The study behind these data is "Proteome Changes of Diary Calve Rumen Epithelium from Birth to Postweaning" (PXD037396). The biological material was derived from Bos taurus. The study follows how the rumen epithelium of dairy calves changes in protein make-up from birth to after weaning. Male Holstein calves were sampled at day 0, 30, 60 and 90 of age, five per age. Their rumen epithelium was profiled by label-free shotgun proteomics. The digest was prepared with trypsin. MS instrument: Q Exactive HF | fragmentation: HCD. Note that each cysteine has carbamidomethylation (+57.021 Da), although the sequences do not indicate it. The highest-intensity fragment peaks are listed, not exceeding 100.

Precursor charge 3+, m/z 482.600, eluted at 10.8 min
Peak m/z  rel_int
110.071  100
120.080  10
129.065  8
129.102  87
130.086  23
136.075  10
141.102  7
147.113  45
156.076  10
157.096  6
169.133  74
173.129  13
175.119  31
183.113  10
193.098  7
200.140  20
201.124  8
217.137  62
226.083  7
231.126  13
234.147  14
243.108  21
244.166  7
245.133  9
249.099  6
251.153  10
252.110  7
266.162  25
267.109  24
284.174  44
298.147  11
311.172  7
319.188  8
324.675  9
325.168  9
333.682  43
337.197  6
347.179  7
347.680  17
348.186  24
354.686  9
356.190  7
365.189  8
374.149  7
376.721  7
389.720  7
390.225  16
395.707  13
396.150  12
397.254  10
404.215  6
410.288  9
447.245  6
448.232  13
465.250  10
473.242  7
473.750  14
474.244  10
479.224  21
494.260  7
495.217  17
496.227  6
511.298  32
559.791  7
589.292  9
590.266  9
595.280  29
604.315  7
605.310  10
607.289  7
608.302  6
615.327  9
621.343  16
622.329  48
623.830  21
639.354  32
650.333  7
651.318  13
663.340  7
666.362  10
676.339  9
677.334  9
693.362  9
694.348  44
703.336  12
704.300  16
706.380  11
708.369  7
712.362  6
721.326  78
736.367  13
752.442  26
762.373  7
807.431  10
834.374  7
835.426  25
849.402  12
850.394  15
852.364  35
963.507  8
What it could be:
  AKHEEVLQNLHK, probability 99%
Mods: none
Formula: C63H104N20O19
Theoretical neutral mass: 1444.7787 Da
Cleavages seen: 9 of 11
Source protein: CAP-Gly domain containing linker protein 1 (CLIP1, A0A3Q1MMB2)
Precursor neutral mass: 1444.778 Da
Order not fixed by the main ion series: A1-K2
Peak identities:
110.071: imm. H
129.102: y1-H2O
622.329: y5-NH3
147.113: y1
284.174: y2
694.348: b6
511.298: y4
639.354: y5
595.280: b5
752.442: y6
266.162: y2-H2O
130.086: y1-NH3
623.830: y10++
200.140: b2
347.680: b6++
495.217: internal HEEV
395.707: b7-NH3++
448.232: b4-H2O
396.150: internal HEE
298.147: b5++
397.254: y3
807.431: b7
183.113: b2-NH3
615.327: y10-NH3++
676.339: b6-H2O
677.334: b6-NH3
963.507: y8-NH3
365.189: internal NLH
319.188: b3-H2O
650.333: b11++
376.721: y6++
356.190: internal LQN
337.197: b3
404.215: b7++
Probably mixed in: LMNQMNSK (2+, m/z 483.23): b2 245.133, y3 348.186, y4 479.224, y5 607.289, y6 721.326, y7 852.364